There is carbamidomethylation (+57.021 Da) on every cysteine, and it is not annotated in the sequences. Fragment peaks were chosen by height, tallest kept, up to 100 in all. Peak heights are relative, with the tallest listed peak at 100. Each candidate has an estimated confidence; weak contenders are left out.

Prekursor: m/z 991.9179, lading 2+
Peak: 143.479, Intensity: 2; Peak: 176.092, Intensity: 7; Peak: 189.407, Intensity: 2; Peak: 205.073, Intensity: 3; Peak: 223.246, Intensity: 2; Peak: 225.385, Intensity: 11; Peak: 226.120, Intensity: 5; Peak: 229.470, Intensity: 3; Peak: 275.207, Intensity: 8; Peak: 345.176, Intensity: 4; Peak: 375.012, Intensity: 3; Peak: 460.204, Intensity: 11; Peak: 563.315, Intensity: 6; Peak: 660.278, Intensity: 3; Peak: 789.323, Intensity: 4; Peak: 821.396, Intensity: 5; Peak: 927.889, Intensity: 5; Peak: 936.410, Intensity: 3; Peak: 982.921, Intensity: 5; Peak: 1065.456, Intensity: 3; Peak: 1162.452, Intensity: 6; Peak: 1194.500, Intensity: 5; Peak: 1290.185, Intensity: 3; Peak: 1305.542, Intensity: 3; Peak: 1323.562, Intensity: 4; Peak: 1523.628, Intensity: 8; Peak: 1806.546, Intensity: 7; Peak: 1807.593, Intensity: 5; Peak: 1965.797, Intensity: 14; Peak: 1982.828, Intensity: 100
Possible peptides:
#1 KSEDAEEEEDEESSNKK [secure, 99%]
Chemical formula: C77H123N21O40
Precursor mass error: -1.2 ppm
Share of listed intensity explained: 73%
Cleavages seen: 10 of 16
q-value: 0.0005
Source protein: Nuclear localization sequence-binding protein (NSR1, P27476)
Location: 142-158
Organism: Saccharomyces cerevisiae
Peak assignments: 275.207 is y2; 345.176 is b3; 460.204 is b4; 563.315 is y5; 660.278 is b6; 789.323 is b7; 821.396 is y7; 927.889 is y16++; 936.410 is y8; 982.921 is prec-H2O++; 1065.456 is y9; 1162.452 is b10; 1194.500 is y10; 1305.542 is y11-H2O; 1323.562 is y11; 1523.628 is y13; 1982.828 is prec

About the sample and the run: Organisms in this study: Chlamydomonas reinhardtii and Saccharomyces cerevisiae. Experimental condition: material: cell lysate; medium: full medium with 2% glucose; extract: GFP-Trap co-immunoprecipitation, on-bead tryptic digest. Enzymatic digestion was performed using trypsin. For these measurements the instrument was Q Exactive HF. Fragments with a clear isotope pattern were recalculated as singly charged ions.